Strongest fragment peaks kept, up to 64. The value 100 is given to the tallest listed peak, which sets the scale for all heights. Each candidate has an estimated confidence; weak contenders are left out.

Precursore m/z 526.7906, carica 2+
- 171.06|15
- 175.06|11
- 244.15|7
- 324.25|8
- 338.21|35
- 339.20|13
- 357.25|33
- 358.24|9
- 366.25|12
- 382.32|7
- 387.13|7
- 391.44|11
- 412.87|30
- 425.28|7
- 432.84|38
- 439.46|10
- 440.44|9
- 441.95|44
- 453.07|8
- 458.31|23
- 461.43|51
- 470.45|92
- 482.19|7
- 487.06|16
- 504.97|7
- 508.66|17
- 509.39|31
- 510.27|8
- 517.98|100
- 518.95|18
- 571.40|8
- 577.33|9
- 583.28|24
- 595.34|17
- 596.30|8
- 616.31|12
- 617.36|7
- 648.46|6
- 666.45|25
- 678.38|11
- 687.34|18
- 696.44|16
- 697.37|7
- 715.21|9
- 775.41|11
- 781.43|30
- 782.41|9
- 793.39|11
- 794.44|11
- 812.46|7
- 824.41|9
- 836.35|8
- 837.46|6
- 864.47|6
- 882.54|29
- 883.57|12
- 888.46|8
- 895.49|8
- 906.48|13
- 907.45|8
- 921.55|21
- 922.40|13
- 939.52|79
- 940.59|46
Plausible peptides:
1) IGTDAHTPIK	near certain
PTMs: none; Molecular formula: C46H77N13O15; Calculated mass: 1051.5662 Da; Explained intensity: 58%; Bond coverage: 8 of 9; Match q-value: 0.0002
Ion assignments: 517.98 (precursor-H2O++) | 470.45 (y9++) | 939.52 (y9) | 940.59 (y9 isotope) | 441.95 (y8++) | 357.25 (y3) | 781.43 (y7) | 882.54 (y8) | 666.45 (y6) | 458.31 (y4) | 595.34 (y5 or b6) | 696.44 (b7) | 171.06 (b2) | 906.48 (b9) | 883.57 (y8 isotope) | 391.44 (y7++) | 793.39 (b8) | 775.41 (b8-H2O) | 678.38 (b7-H2O) | 782.41 (y7 isotope) | 358.24 (y3 isotope) | 577.33 (b6-H2O or y5-H2O) | 907.45 (b9 isotope) | 888.46 (b9-H2O) | 244.15 (a3) | 697.37 (b7 isotope) | 387.13 (b4) | 382.32 (y7-H2O++) | 648.46 (y6-H2O) | 864.47 (y8-H2O)

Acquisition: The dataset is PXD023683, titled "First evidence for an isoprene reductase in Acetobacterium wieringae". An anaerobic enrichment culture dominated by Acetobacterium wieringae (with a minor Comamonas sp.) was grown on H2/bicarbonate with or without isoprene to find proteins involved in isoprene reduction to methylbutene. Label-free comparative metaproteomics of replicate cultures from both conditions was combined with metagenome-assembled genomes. The sample: organism: enrichment culture (Acetobacterium wieringae and Comamonas sp.); material: cells; medium: H2/bicarbonate minimal medium; treatment: no isoprene; time: 10 days. Protein digestion was performed with trypsin. Note that the data were acquired on Orbitrap Fusion Lumos with HCD fragmentation. Fragments were measured at unit resolution, so match them within 0.5 m/z.